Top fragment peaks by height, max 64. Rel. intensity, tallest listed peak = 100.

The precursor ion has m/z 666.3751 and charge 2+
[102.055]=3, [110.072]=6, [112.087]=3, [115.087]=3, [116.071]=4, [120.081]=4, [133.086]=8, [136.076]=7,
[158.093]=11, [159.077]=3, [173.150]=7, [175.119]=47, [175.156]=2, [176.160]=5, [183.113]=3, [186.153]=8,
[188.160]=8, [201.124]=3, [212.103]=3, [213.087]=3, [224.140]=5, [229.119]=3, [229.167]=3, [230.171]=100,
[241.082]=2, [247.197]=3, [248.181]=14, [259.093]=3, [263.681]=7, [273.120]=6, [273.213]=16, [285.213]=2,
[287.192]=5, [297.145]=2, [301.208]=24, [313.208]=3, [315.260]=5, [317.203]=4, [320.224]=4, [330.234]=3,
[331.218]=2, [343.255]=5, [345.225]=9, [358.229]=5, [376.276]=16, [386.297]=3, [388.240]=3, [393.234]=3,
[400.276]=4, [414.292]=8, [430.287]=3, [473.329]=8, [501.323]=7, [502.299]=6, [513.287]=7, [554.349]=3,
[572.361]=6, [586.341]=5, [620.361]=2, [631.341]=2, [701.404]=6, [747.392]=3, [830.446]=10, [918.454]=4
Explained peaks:
m/z 175.119: y1
m/z 502.299: y4
m/z 631.341: y5
m/z 918.454: y8
m/z 301.208: b1
m/z 414.292: b2
m/z 501.323: b3
m/z 572.361: b4
m/z 701.404: b5
m/z 830.446: b6
m/z 158.093: y1-NH3
m/z 273.120: y2-NH3
m/z 554.349: b4-H2O
m/z 273.213: a1
m/z 386.297: a2
m/z 473.329: a3
m/z 102.055: imm. E
m/z 112.087: imm. R-NH3
m/z 230.171: tag ion
Possible peptides:
  (+229.16)-AISAEEVLDR [firm]
PTMs: a TMT 6/10/11-plex tag on the N-terminus
Molecular formula: C54[13C]4H99N14[15N]O20
Calculated monoisotopic mass: 1330.7295 Da
Intensity explained: 56%
Backbone bonds with an ion: 7 of 9
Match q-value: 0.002
From protein: Putative 3-hydroxyacyl-CoA dehydrogenase (EMIHUDRAFT_440242, R1FG06)
Residues: 602-611
Taxon: Emiliania huxleyi

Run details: organism=Emiliania huxleyi. Cells sonicated in SDS buffer, FASP/on-filter tryptic digest, TMT labelling, C18 desalting; nanoLC (EASY-nLC 1000, C18, 4 h gradient) on Q Exactive HF. Digestion protease: trypsin. Spectra from Q Exactive HF, fragmentation method HCD.